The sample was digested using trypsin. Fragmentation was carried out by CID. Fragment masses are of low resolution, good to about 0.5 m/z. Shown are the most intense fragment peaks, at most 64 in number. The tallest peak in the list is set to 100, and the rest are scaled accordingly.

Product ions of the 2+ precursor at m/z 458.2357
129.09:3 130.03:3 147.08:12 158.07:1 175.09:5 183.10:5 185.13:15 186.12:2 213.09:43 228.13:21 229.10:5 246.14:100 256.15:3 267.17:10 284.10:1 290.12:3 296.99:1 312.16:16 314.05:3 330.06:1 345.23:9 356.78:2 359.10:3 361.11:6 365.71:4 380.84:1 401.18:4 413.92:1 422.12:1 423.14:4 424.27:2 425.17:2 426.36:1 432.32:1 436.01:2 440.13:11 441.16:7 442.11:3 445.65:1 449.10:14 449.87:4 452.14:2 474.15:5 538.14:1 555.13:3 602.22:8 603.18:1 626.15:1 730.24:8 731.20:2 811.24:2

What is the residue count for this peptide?
Peptide length = 8 residues.

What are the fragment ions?
y1+ (175.09) | y2+ (290.12) | y3+ (361.11) | y4+ (474.15) | y5+ (602.22) | y6+ (730.24) | y6++ (365.71) | y7++ (401.18) | b3+ (314.05) | b4+ (442.11) | b5+ (555.13) | b4-NH3+ (425.17) | precursor-H2O++ (449.10) | y5+ isotope (603.18) | y6+ isotope (731.20)

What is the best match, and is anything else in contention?
NAQQIADR (confidence 99%)

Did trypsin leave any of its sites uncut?
The peptide contains none.

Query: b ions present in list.
b3, b4 and b5.

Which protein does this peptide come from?
DNA recombination protein RmuC (rmuC, P0AG72), residues 367 to 374.